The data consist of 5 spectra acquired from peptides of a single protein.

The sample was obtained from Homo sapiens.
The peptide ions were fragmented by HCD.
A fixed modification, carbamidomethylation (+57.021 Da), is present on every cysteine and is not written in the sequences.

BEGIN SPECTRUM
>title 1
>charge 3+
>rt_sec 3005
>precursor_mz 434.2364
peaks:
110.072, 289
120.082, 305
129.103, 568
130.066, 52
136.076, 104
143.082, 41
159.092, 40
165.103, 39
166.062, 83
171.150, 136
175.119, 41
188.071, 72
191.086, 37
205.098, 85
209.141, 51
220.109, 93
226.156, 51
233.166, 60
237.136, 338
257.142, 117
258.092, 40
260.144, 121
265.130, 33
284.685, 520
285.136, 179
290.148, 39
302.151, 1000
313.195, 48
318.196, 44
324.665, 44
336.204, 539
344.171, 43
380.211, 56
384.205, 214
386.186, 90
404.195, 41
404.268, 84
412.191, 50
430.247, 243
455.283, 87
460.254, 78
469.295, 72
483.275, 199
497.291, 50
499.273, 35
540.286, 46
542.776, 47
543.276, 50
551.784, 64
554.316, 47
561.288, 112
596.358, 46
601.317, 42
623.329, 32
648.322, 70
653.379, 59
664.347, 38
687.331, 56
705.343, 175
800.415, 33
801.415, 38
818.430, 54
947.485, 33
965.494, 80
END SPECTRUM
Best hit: VVHFLGSMKPW
Assignment confidence: confident
Assignments:
m/z 110.072: immonium H
m/z 120.082: immonium F
m/z 159.092: immonium W
m/z 171.150: a2
m/z 205.098: y1
m/z 209.141: VH-28 internal
m/z 226.156: KP internal
m/z 237.136: VH internal
m/z 257.142: HF-28 internal
m/z 260.144: MK internal
m/z 285.136: HF internal
m/z 302.151: y2
m/z 318.196: b3-18
m/z 324.665: y5(2+)
m/z 336.204: b3
m/z 344.171: y6-18(2+)
m/z 384.205: VHF internal
m/z 404.195: GSMK internal
m/z 430.247: y3
m/z 455.283: a4
m/z 483.275: b4
m/z 497.291: VHFL internal
m/z 540.286: b10-17(2+)
m/z 542.776: y9-18(2+)
m/z 543.276: y4-18
m/z 551.784: y9(2+)
m/z 561.288: y4
m/z 596.358: b5
m/z 601.317: y10(2+)
m/z 648.322: y5
m/z 653.379: b6
m/z 687.331: y6-18
m/z 705.343: y6
m/z 800.415: y7-18
m/z 818.430: y7
m/z 947.485: y8-18
m/z 965.494: y8

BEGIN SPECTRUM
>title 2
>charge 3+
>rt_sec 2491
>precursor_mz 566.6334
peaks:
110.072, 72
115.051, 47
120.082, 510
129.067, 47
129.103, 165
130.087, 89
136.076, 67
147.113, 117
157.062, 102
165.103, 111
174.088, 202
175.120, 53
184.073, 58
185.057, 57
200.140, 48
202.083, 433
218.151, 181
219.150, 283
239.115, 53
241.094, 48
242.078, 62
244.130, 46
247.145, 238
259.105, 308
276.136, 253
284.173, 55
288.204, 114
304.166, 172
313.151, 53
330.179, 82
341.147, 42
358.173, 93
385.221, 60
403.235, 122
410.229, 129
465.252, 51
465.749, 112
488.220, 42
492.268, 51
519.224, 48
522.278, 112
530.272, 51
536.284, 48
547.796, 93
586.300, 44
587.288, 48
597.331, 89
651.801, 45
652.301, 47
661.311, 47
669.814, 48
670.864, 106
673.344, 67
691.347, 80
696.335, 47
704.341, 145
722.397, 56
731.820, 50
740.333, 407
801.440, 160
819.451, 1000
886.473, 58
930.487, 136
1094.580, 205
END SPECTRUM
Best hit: NSGVFVFQPSLHTHK
Assignment confidence: confident
Assignments:
m/z 110.072: immonium H
m/z 120.082: immonium F
m/z 129.103: y1-18
m/z 130.087: y1-17
m/z 147.113: y1
m/z 174.088: a2
m/z 184.073: b2-18
m/z 185.057: b2-17
m/z 202.083: b2
m/z 219.150: VF-28 internal
m/z 239.115: HT internal
m/z 241.094: b3-18
m/z 242.078: b3-17
m/z 244.130: SGV internal
m/z 247.145: VF internal
m/z 259.105: b3
m/z 276.136: FQ internal
m/z 284.173: y2
m/z 304.166: GVF internal
m/z 313.151: QPS internal
m/z 330.179: a4
m/z 341.147: b4-17
m/z 358.173: b4
m/z 385.221: y3
m/z 403.235: GVFV internal
m/z 410.229: y7(2+)
m/z 465.252: y8-18(2+)
m/z 465.749: y8-17(2+)
m/z 488.220: b5-17
m/z 522.278: y4
m/z 536.284: PSLHT internal
m/z 547.796: y9(2+)
m/z 586.300: b6-18
m/z 587.288: b6-17
m/z 597.331: y10(2+)
m/z 670.864: y11(2+)
m/z 673.344: PSLHTH internal
m/z 722.397: y6
m/z 801.440: y7-18
m/z 819.451: y7
m/z 930.487: y8-17
m/z 1094.580: y9

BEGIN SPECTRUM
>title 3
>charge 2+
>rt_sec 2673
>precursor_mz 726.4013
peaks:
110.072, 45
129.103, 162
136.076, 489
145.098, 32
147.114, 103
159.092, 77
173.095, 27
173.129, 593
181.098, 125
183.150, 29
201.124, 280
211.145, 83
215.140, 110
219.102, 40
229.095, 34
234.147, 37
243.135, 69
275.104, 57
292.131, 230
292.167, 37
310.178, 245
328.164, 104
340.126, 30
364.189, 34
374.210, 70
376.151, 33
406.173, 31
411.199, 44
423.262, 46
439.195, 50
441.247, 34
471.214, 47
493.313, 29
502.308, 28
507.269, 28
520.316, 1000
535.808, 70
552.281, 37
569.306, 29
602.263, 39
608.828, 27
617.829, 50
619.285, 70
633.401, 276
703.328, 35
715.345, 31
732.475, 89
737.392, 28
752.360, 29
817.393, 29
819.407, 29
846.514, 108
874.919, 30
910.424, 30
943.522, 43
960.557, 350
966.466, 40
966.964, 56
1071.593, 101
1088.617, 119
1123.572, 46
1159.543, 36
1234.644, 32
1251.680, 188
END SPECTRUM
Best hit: TVYQNNVLPLYK
Assignment confidence: confident
Assignments:
m/z 129.103: y1-18
m/z 136.076: immonium Y
m/z 147.114: y1
m/z 173.129: a2
m/z 183.150: LP-28 internal
m/z 201.124: b2
m/z 211.145: LP internal
m/z 229.095: NN internal
m/z 292.131: YQ internal
m/z 292.167: y2-18
m/z 310.178: y2
m/z 328.164: NNV internal
m/z 364.189: b3
m/z 374.210: PLY internal
m/z 406.173: YQN internal
m/z 423.262: y3
m/z 441.247: NNVL internal
m/z 502.308: y4-18
m/z 520.316: y4
m/z 617.829: y10-17(2+)
m/z 633.401: y5
m/z 732.475: y6
m/z 819.407: b7
m/z 846.514: y7
m/z 943.522: y8-17
m/z 960.557: y8
m/z 1071.593: y9-17
m/z 1088.617: y9
m/z 1234.644: y10-17
m/z 1251.680: y10

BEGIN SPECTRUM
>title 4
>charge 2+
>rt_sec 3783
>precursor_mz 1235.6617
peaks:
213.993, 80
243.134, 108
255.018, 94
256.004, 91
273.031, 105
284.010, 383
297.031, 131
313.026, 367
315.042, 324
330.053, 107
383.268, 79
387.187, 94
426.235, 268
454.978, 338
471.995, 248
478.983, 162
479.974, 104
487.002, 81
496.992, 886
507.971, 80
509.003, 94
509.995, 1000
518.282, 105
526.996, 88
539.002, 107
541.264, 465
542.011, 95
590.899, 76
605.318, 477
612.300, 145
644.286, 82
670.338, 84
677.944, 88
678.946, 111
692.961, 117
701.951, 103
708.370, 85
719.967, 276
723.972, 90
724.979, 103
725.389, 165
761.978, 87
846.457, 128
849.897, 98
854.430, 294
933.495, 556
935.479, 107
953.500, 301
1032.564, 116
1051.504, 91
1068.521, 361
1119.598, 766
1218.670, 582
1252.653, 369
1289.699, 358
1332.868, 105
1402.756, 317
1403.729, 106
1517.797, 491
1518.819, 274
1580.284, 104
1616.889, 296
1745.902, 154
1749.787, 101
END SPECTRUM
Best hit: PSLQDALEVDLAVSVSQISIEEK
Assignment confidence: confident
Assignments:
m/z 243.134: LE internal
m/z 387.187: y3-18
m/z 426.235: b4
m/z 518.282: y4
m/z 541.264: b5
m/z 605.318: y5
m/z 612.300: b6
m/z 708.370: b7-17
m/z 725.389: b7
m/z 846.457: y7
m/z 854.430: b8
m/z 933.495: y8
m/z 935.479: b9-18
m/z 953.500: b9
m/z 1032.564: y9
m/z 1051.504: b10-17
m/z 1068.521: b10
m/z 1119.598: y10
m/z 1218.670: y11
m/z 1252.653: b12
m/z 1289.699: y12
m/z 1402.756: y13
m/z 1517.797: y14
m/z 1616.889: y15
m/z 1745.902: y16

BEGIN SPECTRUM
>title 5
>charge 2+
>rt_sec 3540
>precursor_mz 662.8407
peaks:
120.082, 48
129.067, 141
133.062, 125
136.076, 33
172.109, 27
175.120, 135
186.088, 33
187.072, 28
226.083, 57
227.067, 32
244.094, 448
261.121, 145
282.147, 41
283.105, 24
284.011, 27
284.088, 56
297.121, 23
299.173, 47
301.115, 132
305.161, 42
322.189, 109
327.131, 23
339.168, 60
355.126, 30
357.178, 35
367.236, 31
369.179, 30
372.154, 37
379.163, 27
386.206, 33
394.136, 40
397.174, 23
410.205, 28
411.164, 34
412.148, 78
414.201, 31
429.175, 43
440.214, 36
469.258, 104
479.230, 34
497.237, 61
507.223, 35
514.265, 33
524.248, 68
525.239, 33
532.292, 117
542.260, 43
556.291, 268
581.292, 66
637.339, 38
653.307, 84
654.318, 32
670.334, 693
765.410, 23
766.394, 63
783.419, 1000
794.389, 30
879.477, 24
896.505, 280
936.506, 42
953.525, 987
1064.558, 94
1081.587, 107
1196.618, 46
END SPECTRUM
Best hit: GADQGLLNSFFR
Assignment confidence: confident
Assignments:
m/z 120.082: immonium F
m/z 129.067: b2
m/z 175.120: y1
m/z 186.088: QG internal
m/z 187.072: AD internal
m/z 226.083: b3-18
m/z 244.094: b3
m/z 299.173: QGL internal
m/z 301.115: DQG internal
m/z 305.161: y2-17
m/z 322.189: y2
m/z 355.126: b4-17
m/z 372.154: b4
m/z 411.164: b5-18
m/z 412.148: b5-17
m/z 414.201: DQGL internal
m/z 429.175: b5
m/z 469.258: y3
m/z 514.265: a6
m/z 524.248: b6-18
m/z 525.239: b6-17
m/z 532.292: y9-18(2+)
m/z 542.260: b6
m/z 556.291: y4
m/z 637.339: b7-18
m/z 653.307: y5-17
m/z 670.334: y5
m/z 765.410: y6-18
m/z 766.394: y6-17
m/z 783.419: y6
m/z 879.477: y7-17
m/z 896.505: y7
m/z 936.506: y8-17
m/z 953.525: y8
m/z 1064.558: y9-17
m/z 1081.587: y9
m/z 1196.618: y10

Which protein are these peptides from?
Glycogenin-2 (GYG2, O15488).

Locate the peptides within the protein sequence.
NSGVFVFQPSLHTHK (166-180), GADQGLLNSFFR (194-205), VVHFLGSMKPW (243-253), TVYQNNVLPLYK (285-296), PSLQDALEVDLAVSVSQISIEEK (441-463).

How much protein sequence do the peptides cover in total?
A total of 73 of 501 residues (15%).